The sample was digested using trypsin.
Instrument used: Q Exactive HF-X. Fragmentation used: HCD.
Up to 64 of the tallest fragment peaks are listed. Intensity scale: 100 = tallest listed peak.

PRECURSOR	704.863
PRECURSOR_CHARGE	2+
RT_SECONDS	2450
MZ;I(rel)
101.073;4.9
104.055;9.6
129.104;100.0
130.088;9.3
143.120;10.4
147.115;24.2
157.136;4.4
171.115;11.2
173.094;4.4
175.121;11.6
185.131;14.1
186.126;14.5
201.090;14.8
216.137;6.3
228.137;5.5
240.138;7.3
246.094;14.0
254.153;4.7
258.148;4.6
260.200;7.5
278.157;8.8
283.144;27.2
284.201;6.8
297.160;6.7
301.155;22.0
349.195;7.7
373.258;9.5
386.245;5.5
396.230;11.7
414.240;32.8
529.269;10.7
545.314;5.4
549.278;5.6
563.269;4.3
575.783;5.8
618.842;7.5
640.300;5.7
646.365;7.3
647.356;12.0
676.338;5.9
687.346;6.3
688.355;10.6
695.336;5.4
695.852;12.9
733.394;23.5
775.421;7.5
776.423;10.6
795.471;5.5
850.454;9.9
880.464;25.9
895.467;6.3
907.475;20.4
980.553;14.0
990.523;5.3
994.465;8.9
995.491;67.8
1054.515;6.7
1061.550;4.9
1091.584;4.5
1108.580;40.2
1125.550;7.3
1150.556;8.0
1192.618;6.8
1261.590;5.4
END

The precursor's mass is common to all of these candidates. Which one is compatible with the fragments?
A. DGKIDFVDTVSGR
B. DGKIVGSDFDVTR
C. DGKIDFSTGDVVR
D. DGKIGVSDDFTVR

Best fit: C
Match counts for b and y ions: 11 for A, 7 for B, 13 for C and 7 for D.

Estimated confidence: high
Marked peaks: 175.121 is y_1; 283.144 is b_3-H2O; 301.155 is b_3; 373.258 is y_3; 386.245 is a_4; 396.230 is b_4-H2O; 414.240 is b_4; 529.269 is b_5; 545.314 is y_5; 618.842 is y_11^2; 646.365 is y_6; 647.356 is y_12^2; 676.338 is b_6; 733.394 is y_7; 880.464 is y_8; 995.491 is y_9; 1108.580 is y_10